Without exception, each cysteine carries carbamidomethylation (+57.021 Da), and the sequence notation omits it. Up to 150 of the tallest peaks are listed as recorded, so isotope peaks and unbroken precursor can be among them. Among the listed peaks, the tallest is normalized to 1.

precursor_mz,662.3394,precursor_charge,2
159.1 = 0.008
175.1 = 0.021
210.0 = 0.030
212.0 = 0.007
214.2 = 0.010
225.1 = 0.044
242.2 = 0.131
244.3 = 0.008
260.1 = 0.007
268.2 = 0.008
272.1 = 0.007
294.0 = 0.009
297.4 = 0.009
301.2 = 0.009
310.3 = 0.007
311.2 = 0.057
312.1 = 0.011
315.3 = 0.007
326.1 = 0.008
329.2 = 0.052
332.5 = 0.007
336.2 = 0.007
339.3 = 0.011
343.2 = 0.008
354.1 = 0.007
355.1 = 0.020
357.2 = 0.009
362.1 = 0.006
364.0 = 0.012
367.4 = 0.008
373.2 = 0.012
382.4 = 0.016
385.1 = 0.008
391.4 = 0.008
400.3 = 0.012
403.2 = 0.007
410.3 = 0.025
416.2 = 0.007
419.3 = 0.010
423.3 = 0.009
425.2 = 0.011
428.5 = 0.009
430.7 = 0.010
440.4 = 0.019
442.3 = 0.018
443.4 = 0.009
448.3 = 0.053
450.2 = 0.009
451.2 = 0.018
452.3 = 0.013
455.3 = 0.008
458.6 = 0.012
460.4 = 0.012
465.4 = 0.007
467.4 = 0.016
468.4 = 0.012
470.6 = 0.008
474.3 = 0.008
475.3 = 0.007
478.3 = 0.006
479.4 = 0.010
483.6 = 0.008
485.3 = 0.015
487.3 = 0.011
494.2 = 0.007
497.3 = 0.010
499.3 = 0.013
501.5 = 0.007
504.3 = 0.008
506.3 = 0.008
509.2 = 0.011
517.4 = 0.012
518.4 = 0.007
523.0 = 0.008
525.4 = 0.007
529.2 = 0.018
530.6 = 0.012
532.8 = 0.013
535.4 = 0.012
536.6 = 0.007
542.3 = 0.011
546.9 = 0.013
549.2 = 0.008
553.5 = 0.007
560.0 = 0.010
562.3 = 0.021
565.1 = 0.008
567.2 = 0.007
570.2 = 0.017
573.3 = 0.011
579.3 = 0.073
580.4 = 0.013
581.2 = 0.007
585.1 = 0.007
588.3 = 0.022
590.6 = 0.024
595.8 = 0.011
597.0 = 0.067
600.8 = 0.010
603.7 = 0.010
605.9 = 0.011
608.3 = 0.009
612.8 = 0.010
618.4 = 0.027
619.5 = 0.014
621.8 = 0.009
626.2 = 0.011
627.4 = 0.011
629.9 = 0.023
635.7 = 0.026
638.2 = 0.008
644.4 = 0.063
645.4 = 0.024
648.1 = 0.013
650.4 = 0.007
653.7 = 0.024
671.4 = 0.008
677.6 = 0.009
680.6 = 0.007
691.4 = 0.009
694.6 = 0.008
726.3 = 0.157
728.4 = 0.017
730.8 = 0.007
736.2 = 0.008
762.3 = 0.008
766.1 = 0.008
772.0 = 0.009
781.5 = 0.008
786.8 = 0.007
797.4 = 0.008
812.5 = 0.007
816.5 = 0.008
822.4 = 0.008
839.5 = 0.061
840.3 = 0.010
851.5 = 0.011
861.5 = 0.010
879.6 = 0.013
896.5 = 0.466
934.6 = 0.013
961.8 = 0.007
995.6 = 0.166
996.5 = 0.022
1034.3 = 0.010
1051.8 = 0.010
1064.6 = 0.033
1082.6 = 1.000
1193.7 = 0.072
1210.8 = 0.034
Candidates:
1. IQSVGLFMGSER (prob. 99%)
Mods: none
Error: -0.8 ppm
Intensity explained: 64%
Cleavages seen: 9 of 11
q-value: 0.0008
Observed mass: 1322.664 Da
Fragment ions:
175.1 → y1
225.1 → b2-NH3
242.2 → b2
311.2 → b3-H2O
329.2 → b3
410.3 → b4-H2O
448.3 → y4
562.3 → y5-NH3
579.3 → y5
597.0 → y11-H2O++
726.3 → y6
839.5 → y7
840.3 → y7 iso1
896.5 → y8
995.6 → y9
996.5 → y9 iso1
1064.6 → y10-H2O
1082.6 → y10
1193.7 → y11-NH3
1210.8 → y11

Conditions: Experimental condition: run type: fraction series; organism: Candidatus Nanohaloarchaeum antarcticus with Halorubrum lacusprofundi (enrichment co-culture); material: cells (whole cell protein extract); extract: SDS-PAGE gel slice, in-gel trypsin digest; fraction: gel slice 175-315 kDa. Proteolysis was carried out with trypsin. Acquisition was done on Orbitrap Fusion Lumos. Fragment m/z values are accurate only to about 0.5.